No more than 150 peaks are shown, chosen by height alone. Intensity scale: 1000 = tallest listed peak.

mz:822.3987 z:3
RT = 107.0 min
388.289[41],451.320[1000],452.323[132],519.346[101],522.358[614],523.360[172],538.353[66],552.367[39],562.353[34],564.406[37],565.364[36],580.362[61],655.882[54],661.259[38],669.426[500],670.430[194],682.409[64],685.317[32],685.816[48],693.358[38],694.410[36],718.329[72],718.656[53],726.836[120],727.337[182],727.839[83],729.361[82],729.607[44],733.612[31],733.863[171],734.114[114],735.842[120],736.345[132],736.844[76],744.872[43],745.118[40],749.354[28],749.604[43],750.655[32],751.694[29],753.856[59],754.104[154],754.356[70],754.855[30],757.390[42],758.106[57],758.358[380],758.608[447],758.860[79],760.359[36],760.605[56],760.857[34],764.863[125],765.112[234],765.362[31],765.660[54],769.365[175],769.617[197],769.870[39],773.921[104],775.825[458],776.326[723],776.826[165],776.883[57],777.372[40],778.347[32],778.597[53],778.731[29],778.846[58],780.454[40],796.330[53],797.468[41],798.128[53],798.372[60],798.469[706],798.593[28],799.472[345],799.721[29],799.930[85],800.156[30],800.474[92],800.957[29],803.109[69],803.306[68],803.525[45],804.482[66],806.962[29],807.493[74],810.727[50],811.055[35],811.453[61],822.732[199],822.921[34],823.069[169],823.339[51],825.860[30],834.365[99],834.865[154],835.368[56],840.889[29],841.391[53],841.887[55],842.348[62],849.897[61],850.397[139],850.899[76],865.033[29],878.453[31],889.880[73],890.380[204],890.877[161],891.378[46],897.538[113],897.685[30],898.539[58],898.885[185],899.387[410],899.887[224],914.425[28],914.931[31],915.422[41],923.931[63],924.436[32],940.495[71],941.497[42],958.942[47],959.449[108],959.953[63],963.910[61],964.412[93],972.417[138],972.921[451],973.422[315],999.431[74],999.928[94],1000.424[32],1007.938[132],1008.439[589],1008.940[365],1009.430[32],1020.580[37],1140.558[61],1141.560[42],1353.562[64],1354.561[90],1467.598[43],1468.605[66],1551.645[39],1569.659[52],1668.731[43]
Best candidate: [TMTpro]-TIYEES[Phospho]MDNTVEFAK[TMTpro]
Est. probability: 99%
Mods: a TMTpro tag on the N-terminus, phosphorylation on S6 and a TMTpro tag on K15 | Elemental formula: C93[13C]14H168N19[15N]4O38PS | Theoretical neutral mass: 2464.1730 Da | Explained intensity: 27% | Backbone bonds with an ion: 11 of 14 | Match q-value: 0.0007 | Source protein: glutamate--cysteine ligase (PF3D7_0918900, Q8I2W4) | Residues: 1042-1056 | Order taken from the database: T1-I2, S6-D8
Assignments:
ion	m/z
y1	451.32
y2	522.36
y3	669.43
y4	798.47
y5	897.54
b2	519.35
b3	682.41
b4	811.45
b5	940.50
b8	1353.56
b9	1467.60
y4-H2O	780.45
b7-H3PO4	1140.56
y1 M+1	452.32
y2 M+1	523.36
y3 M+1	670.43
y4 M+1	799.47
y5 M+1	898.54
b5 M+1	941.50
b7-H3PO4 M+1	1141.56
b8 M+1	1354.56
b9 M+1	1468.61

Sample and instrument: The biological material was derived from Plasmodium falciparum 3D7. Recorded for this sample: strain: 3D7; material: schizonts; treatment: compound 2 for 2 h then washout for 15 min; extract: phosphopeptides (SMOAC TiO2 and Fe-NTA), high pH reversed-phase fraction; tmt mix: PKG-GFP control, pkg T695A and pkg T695E lines (rapamycin treated), 3 biological x 2 technical replicates; fraction: 4. The digesting enzyme was trypsin. Fragment spectra were generated by CID and measured on Orbitrap Eclipse.